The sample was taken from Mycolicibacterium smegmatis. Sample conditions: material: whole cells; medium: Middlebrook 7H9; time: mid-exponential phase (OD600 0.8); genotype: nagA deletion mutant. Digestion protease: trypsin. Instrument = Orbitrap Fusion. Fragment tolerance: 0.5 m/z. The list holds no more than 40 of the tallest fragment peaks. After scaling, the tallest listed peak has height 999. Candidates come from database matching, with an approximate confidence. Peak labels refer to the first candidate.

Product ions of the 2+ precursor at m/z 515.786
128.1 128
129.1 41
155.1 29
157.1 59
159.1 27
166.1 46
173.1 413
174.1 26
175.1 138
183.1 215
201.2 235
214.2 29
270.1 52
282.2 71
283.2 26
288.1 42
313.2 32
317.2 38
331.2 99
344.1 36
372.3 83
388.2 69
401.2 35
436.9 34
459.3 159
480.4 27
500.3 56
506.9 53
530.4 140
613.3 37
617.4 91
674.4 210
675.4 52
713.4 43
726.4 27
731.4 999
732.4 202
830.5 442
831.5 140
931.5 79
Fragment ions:
157.1: y1-H2O
173.1: a2
175.1: y1
183.1: b2-H2O
201.2: b2
282.2: b3-H2O
317.2: y3
388.2: y4
459.3: y5
506.9: p-H2O++
530.4: y6
617.4: y7
674.4: y8
675.4: y8 isotope
713.4: y9-H2O
731.4: y9
732.4: y9 isotope
830.5: y10
831.5: y10 isotope
931.5: y11
Ranking:
- VTVGGSAAAAAR - 0.99
Formula: C42H75N15O15; Backbone bonds with an ion: 10 of 11; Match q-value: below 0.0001; Precursor neutral mass: 1029.557 Da; Order not shown by the fragments: none